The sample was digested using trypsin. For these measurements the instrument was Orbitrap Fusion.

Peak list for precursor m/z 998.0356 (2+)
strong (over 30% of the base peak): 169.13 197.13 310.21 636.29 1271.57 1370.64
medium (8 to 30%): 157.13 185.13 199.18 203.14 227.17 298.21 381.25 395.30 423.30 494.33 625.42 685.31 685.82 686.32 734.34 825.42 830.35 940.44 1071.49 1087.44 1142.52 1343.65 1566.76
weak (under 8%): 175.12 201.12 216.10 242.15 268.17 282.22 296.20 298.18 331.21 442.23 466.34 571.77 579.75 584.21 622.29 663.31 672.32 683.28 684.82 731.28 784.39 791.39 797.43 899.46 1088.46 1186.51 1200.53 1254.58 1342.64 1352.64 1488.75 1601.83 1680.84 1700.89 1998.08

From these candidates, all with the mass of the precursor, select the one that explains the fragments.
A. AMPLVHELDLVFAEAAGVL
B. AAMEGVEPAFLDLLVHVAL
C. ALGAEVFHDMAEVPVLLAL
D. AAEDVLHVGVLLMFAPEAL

Chosen: C (ALGAEVFHDMAEVPVLLAL). Matched b and y fragment ions: 0 for A, 1 for B, 16 for C and 1 for D.

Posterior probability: 0.99
Peak annotations:
* 157.13 = a2
* 169.13 = internal-VP-CO
* 185.13 = b2
* 197.13 = internal-VP
* 199.18 = internal-LL-CO
* 203.14 = y2
* 227.17 = internal-LL
* 242.15 = b3
* 296.20 = internal-VPV
* 298.21 = y3-H2O
* 310.21 = internal-PVL
* 423.30 = internal-PVLL
* 442.23 = b5
* 494.33 = internal-PVLLA
* 571.77 = b11²⁺
* 625.42 = y6
* 636.29 = b12²⁺
* 685.82 = b13²⁺
* 686.32 = b13²⁺+i
* 734.34 = b14²⁺
* 797.43 = a8
* 825.42 = b8
* 940.44 = b9
* 1071.49 = b10
* 1142.52 = b11
* 1271.57 = b12
* 1342.64 = a13
* 1343.65 = a13+i
* 1370.64 = b13
* 1566.76 = b15
Probably co-isolated: NTAAGNLGLIAPTVVIEDDIKELTVDGVR (3+, m/z 998.55): y1 175.12, b2 216.10, y3 331.21, y13 1488.75, y14 1601.83, y18 1998.08